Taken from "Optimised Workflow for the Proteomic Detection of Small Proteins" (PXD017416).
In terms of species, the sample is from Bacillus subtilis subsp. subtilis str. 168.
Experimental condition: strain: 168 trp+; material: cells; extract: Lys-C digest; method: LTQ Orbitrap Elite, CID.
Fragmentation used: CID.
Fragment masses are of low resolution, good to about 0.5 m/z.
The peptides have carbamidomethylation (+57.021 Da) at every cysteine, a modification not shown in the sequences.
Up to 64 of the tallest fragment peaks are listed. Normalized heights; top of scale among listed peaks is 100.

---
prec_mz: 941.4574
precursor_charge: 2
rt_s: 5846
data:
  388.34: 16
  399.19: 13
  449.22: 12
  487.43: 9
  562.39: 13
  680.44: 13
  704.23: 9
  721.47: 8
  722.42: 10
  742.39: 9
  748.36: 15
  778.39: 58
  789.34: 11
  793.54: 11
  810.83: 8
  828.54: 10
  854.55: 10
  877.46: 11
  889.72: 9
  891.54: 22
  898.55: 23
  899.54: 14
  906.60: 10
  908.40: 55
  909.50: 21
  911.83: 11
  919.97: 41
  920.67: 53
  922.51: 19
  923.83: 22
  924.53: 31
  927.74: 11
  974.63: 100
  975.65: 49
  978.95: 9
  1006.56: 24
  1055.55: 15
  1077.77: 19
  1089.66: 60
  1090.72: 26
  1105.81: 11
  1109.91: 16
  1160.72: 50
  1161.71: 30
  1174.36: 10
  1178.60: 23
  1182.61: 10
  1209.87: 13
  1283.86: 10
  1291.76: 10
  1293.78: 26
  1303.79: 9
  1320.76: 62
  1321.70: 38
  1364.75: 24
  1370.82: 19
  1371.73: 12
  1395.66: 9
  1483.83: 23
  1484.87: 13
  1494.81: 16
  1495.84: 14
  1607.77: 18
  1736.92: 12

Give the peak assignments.
mz,ion
388.34,y3
399.19,b4
487.43,y4
562.39,b5
722.42,b6
742.39,y12++
793.54,b7
877.46,y7
908.40,b8
909.50,b8 13C
974.63,y8
975.65,y8 13C
1089.66,y9
1090.72,y9 13C
1160.72,y10
1161.71,y10 13C
1320.76,y11
1321.70,y11 13C
1395.66,b12
1483.83,y12
1484.87,y12 13C
1494.81,b13
1495.84,b13 13C
1607.77,b14

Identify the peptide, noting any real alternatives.
VIDAYCADPENFVIQK (prob. 0.99)